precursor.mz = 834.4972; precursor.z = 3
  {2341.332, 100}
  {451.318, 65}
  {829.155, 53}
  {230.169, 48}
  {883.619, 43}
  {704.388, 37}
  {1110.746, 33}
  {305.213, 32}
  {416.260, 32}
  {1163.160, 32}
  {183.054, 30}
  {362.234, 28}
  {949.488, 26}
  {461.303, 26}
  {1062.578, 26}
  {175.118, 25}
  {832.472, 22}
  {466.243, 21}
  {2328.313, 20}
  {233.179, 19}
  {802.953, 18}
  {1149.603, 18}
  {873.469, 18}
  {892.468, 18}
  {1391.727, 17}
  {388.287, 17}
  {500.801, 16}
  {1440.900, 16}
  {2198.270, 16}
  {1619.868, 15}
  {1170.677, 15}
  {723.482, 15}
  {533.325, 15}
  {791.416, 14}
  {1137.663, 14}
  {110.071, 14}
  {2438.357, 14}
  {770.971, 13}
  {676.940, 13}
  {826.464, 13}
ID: (tmtpro)-GVNESTGLSLEQVK(tmtpro)K(tmtpro)
Confidence in the match: 99%
Modified residues: a TMTpro tag on the N-terminus, a TMTpro tag on K14 and a TMTpro tag on K15
Formula: C91[13C]21H192N22[15N]6O34
Theoretical neutral mass: 2500.4682 Da
Precursor error: +0.6 ppm
Cleavages seen: 11 of 14
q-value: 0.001
Protein match: Sarcoplasmic/endoplasmic reticulum calcium ATPase 2 (Atp2a2, O55143)
Protein's organism: Mus musculus
Identified fragments: 451.318 y1, 883.619 y2, 1110.746 y4, 676.940 y6++, 362.234 b1, 461.303 b2, 704.388 b4, 791.416 b5, 892.468 b6, 949.488 b7, 1062.578 b8, 1149.603 b9, 1391.727 b11, 305.213 tag ion

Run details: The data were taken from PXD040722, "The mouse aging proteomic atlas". Organism of origin: Mus musculus. Sample conditions: strain: C57BL/6J; genotype: wild type; mixed in run: ages 6, 15, 24 and 30 months. Protein digestion was performed with trypsin. MS used: Orbitrap Fusion Lumos.